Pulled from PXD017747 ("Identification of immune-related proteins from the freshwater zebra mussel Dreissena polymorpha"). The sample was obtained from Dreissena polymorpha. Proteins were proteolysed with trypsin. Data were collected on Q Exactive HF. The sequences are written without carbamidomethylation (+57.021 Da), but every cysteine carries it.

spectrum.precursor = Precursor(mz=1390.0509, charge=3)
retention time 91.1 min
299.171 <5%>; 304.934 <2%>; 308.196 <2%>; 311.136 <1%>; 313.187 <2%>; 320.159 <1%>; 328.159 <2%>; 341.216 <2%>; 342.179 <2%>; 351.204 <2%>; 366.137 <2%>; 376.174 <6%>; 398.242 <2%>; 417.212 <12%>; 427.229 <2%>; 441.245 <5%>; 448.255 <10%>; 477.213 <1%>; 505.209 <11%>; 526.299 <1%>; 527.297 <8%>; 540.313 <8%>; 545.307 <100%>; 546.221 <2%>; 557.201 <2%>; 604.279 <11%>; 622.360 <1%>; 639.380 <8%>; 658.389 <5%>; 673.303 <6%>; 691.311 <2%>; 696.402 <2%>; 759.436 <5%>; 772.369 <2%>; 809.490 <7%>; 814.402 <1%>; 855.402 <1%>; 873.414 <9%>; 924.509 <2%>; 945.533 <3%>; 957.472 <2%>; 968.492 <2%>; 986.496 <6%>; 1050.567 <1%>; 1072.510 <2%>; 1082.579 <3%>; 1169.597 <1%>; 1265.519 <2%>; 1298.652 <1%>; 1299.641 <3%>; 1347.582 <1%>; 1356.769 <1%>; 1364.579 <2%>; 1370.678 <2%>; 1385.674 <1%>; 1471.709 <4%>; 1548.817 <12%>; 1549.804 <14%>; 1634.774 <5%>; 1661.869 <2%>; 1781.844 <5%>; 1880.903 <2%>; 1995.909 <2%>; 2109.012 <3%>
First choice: IQAQVVGLDSASESQNFEVLEYVLPMFEVSVTIPPFGK (confidence 0.99)
Modifications: none; Molecular formula: C191H295N43O59S; Calculated monoisotopic mass: 4167.1126 Da; Explained intensity: 64%; Bonds covered: 19 of 37; From protein: Uncharacterized protein (DPMN_108715, A0A9D4K9F4); Species: Dreissena polymorpha; Order not fixed by the main ion series: I1-A3, S10-A11, Q15-V23, P25-V29, S30-V31, F36-K38
Ions assigned: 545.307 = y(5) | 1548.817 = y(14) | 505.209 = int(PMFE) | 604.279 = int(PMFEV) | 448.255 = y(4) | 540.313 = b(5) | 639.380 = b(6) | 809.490 = b(8) | 759.436 = y(7) | 658.389 = y(6) | 441.245 = b(4) | 299.171 = int(AQV) | 1082.579 = b(11) | 945.533 = y(9) | 696.402 = b(7) | 351.204 = y(3) | 1661.869 = y(15) | 427.229 = int(QAQV) | 308.196 = int(IPP) | 691.311 = int(PMFEVS) | 328.159 = int(QAQ) | 313.187 = b(3) | 342.179 = int(PPF) | 924.509 = b(9) | 622.360 = b(6)-NH3 | 1298.652 = b(13) | 1385.674 = b(14) | 1169.597 = b(12)